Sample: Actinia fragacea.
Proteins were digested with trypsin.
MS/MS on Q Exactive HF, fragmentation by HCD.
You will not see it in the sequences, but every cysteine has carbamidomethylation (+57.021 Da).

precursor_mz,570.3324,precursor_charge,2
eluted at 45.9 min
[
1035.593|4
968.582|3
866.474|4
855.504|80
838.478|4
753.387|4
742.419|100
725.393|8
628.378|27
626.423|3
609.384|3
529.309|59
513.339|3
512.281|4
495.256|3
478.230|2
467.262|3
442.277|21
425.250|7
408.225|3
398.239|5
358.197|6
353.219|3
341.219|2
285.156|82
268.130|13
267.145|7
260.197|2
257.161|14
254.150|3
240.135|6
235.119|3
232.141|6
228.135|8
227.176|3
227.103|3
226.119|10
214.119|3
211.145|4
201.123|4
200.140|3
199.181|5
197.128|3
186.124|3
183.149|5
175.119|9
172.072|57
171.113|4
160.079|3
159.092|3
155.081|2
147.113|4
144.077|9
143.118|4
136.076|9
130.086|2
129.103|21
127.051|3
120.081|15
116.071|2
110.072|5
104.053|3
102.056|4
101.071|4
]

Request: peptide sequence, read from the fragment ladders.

Given a precursor m/z of 570.3324 and a charge of 2+, the neutral mass equals 1138.650 Da.

The y series is read from the C-terminus and starts from water plus a proton (19.018):
y1 175.119: +156.101 = R
y2 232.141: +57.022 = G
y4 442.277: +210.136 = a gap that fits L/I + P (order open)
y5 529.309: +87.032 = S
y6 628.378: +99.069 = V
y7 742.419: +114.041 = N
y8 855.504: +113.085 = L/I
y9 968.582: +113.078 = L/I
Last y ion to whole peptide (MH+): 171.08 = a gap that fits G + N (order open)

b ions: N-terminus first, starting mass one proton (1.007):
b2 172.072: +171.065 = a gap that fits G + N (order open)
b3 285.156: +113.084 = L/I
b4 398.239: +113.083 = L/I
b5 512.281: +114.042 = N

So far the sequence reads [171.065]LLNVS[210.136]GR, with masses in place of the unread parts. Leu and Ile weigh the same, so both are written L.

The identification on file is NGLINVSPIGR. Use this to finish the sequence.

171.065 Da is NG, whose residues add up to 171.064.
210.136 Da is PI, whose residues add up to 210.137.
Its calculated mass is 1138.646 Da, and the precursor gives 1138.650.

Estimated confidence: secure
Ions assigned: 143.118: int. GL-28, 144.077: a2, 171.113: int. GL, 172.072: b2, 175.119: y1, 183.149: int. PI-28, 186.124: int. NV-28, 199.181: int. LI-28, 200.140: int. IN-28, 211.145: int. PI, 214.119: int. NV, 227.176: int. LI, 228.135: int. IN, 232.141: y2, 257.161: a3, 267.145: b3-18, 268.130: b3-17, 285.156: b3, 341.219: int. LIN, 398.239: b4, 425.250: y4-17, 442.277: y4, 495.256: b5-17, 512.281: b5, 529.309: y5, 628.378: y6, 725.393: y7-17, 742.419: y7, 838.478: y8-17, 855.504: y8, 968.582: y9